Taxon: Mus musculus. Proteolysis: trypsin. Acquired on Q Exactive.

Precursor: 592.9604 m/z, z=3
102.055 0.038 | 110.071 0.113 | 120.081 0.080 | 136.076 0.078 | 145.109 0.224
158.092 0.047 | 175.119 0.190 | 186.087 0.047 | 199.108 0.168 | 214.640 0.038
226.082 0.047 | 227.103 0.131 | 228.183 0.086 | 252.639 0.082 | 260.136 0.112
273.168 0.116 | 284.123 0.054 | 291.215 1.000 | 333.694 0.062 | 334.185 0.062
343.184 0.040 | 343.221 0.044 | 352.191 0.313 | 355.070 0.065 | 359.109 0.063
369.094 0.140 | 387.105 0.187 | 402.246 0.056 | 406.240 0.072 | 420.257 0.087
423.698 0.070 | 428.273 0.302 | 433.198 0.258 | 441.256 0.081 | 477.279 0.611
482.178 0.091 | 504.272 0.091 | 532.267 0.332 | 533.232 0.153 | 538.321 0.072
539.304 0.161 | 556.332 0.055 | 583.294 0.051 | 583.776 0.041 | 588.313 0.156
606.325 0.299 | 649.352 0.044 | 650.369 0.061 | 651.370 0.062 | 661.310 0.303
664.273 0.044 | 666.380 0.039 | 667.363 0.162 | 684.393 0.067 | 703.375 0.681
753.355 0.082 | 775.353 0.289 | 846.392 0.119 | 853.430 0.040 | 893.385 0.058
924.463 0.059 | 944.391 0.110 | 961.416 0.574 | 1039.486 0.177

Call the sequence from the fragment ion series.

The neutral mass calculated from the precursor m/z 592.9604 and charge 3+ is 1775.859 Da.

Start at 19.018 (water plus a proton) and follow the y series from the C-terminus:
y1 291.215: +272.197 = K(+144.10)
y2 420.257: +129.042 = E
y3 477.279: +57.022 = G
y4 606.325: +129.046 = E
y5 703.375: +97.050 = P
Final y -> MH+: 1073.49 = an open gap

b ladder, starting at 1.007 for a proton, read from the N-terminus:
b1 273.168: +272.161 = Q with the terminal +144.10
b2 433.198: +160.030 = C(+57.02)
b3 532.267: +99.069 = V
b4 661.310: +129.043 = E
b5 775.353: +114.043 = N
b6 846.392: +71.039 = A
b7 961.416: +115.024 = D

Joining the ladders at b 961.416 and y 703.375: 113.08 = L/I

With a calculated mass of 1775.860 Da, [iTRAQ4plex]-QC[Carbamidomethyl]VENADLPEGEK[iTRAQ4plex] is the matched peptide. Telling L from I takes more than these masses.

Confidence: 0.99
Labelled peaks: immonium E at 102.055; intact tag at 145.109; internal NA-CO at 158.092; internal NA at 186.087; internal PE-CO at 199.108; internal PE at 227.103; b1 at 273.168; internal PEG at 284.123; y1 at 291.215; y5-H2O 2+ at 343.184; y5 2+ at 352.191; y2-H2O at 402.246; y2 at 420.257; b2 at 433.198; y3 at 477.279; a3 at 504.272; b3 at 532.267; y4-H2O at 588.313; y4 at 606.325; b4 at 661.310; y5 at 703.375; b5 at 775.353; b6 at 846.392; b7-NH3 at 944.391; b7 at 961.416